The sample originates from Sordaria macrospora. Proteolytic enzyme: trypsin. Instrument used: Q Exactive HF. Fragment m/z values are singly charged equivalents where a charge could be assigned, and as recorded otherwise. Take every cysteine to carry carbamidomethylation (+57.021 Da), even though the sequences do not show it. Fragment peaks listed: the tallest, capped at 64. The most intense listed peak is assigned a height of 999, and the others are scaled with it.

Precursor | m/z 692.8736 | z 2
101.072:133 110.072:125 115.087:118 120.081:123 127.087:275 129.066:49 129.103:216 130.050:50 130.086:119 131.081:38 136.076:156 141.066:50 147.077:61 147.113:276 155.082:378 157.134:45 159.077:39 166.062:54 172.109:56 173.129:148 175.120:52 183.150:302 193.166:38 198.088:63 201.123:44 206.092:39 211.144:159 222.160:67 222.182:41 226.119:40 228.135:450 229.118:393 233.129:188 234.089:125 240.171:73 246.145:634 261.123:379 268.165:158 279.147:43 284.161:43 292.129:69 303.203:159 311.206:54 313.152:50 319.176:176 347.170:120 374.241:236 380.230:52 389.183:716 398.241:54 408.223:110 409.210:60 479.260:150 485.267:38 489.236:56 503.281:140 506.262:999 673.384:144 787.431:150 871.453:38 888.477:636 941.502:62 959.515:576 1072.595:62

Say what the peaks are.
129.103 -> y1-18 | 130.086 -> y1-17 | 131.081 -> a2 | 141.066 -> b2-18 | 147.113 -> y1 | 159.077 -> b2 | 198.088 -> b3-18 | 228.135 -> internal AGV | 268.165 -> internal GPL | 303.203 -> y3 | 313.152 -> b4 | 374.241 -> y4 | 408.223 -> b5-18 | 479.260 -> b6-18 | 485.267 -> y5-18 | 503.281 -> y5 | 673.384 -> y7 | 787.431 -> y8 | 871.453 -> y9-17 | 888.477 -> y9 | 941.502 -> y10-18 | 959.515 -> y10 | 1072.595 -> y11

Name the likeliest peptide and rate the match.
GTGPLATNGIEAGVK (confidence 99%)

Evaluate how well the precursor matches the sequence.
m/z (calc) = 692.8752; error = -2.3 ppm.

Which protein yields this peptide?
Glucose-methanol-choline oxidoreductase N-terminal domain-containing protein (SMACR_06860, A0A8S8Z9Q7), residues 347 to 361.

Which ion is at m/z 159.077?
The ion b2 accounts for m/z 159.077: the first 2 residues (GT), charge 1+.

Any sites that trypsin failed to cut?
Zero missed sites.